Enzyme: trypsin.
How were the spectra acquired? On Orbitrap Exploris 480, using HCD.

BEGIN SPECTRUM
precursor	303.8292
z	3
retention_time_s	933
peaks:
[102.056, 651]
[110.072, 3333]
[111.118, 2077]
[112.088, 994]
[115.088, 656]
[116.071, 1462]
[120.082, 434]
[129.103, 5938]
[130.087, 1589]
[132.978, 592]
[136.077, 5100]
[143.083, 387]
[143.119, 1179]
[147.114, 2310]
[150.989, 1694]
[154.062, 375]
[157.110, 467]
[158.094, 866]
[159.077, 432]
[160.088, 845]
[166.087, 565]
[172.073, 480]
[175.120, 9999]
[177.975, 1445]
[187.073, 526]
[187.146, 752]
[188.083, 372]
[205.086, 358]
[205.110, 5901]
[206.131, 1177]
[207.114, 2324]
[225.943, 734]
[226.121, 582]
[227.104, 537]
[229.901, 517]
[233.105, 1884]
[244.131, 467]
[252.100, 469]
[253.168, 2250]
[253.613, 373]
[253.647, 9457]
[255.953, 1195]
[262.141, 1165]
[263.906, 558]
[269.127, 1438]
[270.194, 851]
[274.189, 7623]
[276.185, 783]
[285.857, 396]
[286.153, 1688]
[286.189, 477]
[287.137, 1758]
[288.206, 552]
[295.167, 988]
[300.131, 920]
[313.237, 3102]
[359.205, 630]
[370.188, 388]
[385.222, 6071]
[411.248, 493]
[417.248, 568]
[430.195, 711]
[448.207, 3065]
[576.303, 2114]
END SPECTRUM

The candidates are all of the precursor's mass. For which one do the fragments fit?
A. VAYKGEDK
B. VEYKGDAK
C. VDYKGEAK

A

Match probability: 99%
Annotation:
ion	m/z
Imm-E	102.056
y1-H2O	129.103
y1-NH3	130.087
Imm-Y	136.077
a2	143.119
y1	147.114
y2-H2O	244.131
y2	262.141
y6^2	370.188
y4-H2O	430.195
y4	448.207
y5	576.303